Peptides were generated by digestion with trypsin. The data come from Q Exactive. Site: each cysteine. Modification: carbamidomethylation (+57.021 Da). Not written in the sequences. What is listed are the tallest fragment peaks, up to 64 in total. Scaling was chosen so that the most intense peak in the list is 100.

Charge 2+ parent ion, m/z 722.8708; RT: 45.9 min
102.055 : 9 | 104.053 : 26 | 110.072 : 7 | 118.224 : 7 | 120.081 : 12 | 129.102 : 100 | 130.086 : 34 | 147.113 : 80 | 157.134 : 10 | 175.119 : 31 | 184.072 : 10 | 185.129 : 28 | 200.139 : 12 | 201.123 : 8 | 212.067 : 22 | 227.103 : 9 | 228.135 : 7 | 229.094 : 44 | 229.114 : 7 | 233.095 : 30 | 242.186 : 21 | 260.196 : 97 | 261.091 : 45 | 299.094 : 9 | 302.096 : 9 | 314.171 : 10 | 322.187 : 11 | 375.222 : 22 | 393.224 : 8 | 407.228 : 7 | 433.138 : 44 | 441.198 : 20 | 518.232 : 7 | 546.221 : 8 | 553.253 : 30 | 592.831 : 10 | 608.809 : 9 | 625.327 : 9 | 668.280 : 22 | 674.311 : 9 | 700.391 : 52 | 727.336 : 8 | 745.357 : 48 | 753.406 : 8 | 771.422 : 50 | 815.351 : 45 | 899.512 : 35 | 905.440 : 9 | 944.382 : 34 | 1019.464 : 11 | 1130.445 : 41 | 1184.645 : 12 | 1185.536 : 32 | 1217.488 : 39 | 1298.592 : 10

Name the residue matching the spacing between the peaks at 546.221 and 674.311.
Taking the difference yields 128.090, in agreement with lysine (K), residue mass 128.095.

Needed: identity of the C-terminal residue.
K, that is, lysine.

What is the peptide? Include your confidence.
MEGDLKAPEVDIK
Estimated probability: 99%
Not ruled out: none

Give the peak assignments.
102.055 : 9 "E immonium" | 104.053 : 26 "M immonium" | 110.072 : 7 "n/a" | 118.224 : 7 "n/a" | 120.081 : 12 "n/a" | 129.102 : 100 "y1-H2O" | 130.086 : 34 "y1-NH3" | 147.113 : 80 "y1" | 157.134 : 10 "n/a" | 175.119 : 31 "n/a" | 184.072 : 10 "n/a" | 185.129 : 28 "n/a" | 200.139 : 12 "int. KA" | 201.123 : 8 "n/a" | 212.067 : 22 "n/a" | 227.103 : 9 "int. PE" | 228.135 : 7 "n/a" | 229.094 : 44 "n/a" | 229.114 : 7 "n/a" | 233.095 : 30 "a2" | 242.186 : 21 "y2-H2O" | 260.196 : 97 "y2" | 261.091 : 45 "b2" | 299.094 : 9 "n/a" | 302.096 : 9 "int. EGD" | 314.171 : 10 "n/a" | 322.187 : 11 "n/a" | 375.222 : 22 "y3" | 393.224 : 8 "n/a" | 407.228 : 7 "n/a" | 433.138 : 44 "b4" | 441.198 : 20 "int. PEVD" | 518.232 : 7 "n/a" | 546.221 : 8 "b5" | 553.253 : 30 "n/a" | 592.831 : 10 "y11^2" | 608.809 : 9 "n/a" | 625.327 : 9 "n/a" | 668.280 : 22 "n/a" | 674.311 : 9 "b6" | 700.391 : 52 "y6" | 727.336 : 8 "b7-H2O" | 745.357 : 48 "b7" | 753.406 : 8 "y7-H2O" | 771.422 : 50 "y7" | 815.351 : 45 "n/a" | 899.512 : 35 "y8" | 905.440 : 9 "n/a" | 944.382 : 34 "n/a" | 1019.464 : 11 "n/a" | 1130.445 : 41 "n/a" | 1184.645 : 12 "y11" | 1185.536 : 32 "b11" | 1217.488 : 39 "n/a" | 1298.592 : 10 "n/a"
Likely co-fragmented peptide: NNSGEEFDCAFR (2+), giving 175.12 = y1, 229.09 = b2, 322.19 = y2, 393.22 = y3, 553.25 = y4, 668.28 = y5, 815.35 = y6, 1217.49 = y10